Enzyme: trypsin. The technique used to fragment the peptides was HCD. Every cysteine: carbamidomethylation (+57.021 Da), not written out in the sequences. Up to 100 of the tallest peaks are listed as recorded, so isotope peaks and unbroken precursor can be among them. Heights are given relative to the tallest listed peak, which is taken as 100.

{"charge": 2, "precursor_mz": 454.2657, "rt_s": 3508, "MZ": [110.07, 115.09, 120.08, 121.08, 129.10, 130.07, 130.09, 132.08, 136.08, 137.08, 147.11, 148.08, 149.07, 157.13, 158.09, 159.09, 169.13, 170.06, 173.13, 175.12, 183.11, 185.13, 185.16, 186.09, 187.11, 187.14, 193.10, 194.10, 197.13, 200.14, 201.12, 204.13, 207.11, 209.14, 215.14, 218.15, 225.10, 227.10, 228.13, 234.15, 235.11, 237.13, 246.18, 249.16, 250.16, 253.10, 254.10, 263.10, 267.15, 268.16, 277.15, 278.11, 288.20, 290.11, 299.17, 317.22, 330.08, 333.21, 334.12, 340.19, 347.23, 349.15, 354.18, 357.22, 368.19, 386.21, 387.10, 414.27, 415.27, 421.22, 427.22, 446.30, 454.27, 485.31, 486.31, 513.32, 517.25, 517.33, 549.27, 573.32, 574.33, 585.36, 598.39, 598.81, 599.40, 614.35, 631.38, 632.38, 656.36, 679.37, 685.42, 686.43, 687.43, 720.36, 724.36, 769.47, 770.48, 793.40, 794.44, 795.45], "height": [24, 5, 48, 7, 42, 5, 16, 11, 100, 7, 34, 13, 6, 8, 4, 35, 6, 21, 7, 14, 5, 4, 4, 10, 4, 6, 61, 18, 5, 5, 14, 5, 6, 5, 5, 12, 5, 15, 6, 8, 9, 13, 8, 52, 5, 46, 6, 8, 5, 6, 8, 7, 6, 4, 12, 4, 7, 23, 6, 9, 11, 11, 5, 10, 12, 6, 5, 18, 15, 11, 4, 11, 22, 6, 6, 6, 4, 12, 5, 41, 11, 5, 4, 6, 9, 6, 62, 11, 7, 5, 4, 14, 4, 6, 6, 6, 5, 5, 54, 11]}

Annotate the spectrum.
147.11 -> y1, 246.18 -> y2, 333.21 -> y3, 446.30 -> y4, 517.33 -> y5, 631.38 -> y6, 794.44 -> y7, 277.15 -> b2, 129.10 -> y1-H2O, 130.09 -> y1-NH3, 215.14 -> y4-NH3^2, 614.35 -> y6-NH3, 249.16 -> a2, 299.17 -> int(NAL), 349.15 -> int(YNA), 386.21 -> int(NALS), 136.08 -> Imm-Y, 137.08 -> Imm-Y M+1, 250.16 -> a2 M+1, 632.38 -> y6 M+1, 795.45 -> y7 M+1

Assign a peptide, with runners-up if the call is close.
IYNALSVK
Assignment confidence: 99%

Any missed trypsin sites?
No site was missed.

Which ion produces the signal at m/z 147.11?
That's y1 at m/z 147.11, in other words the last residue (K), charge 1+.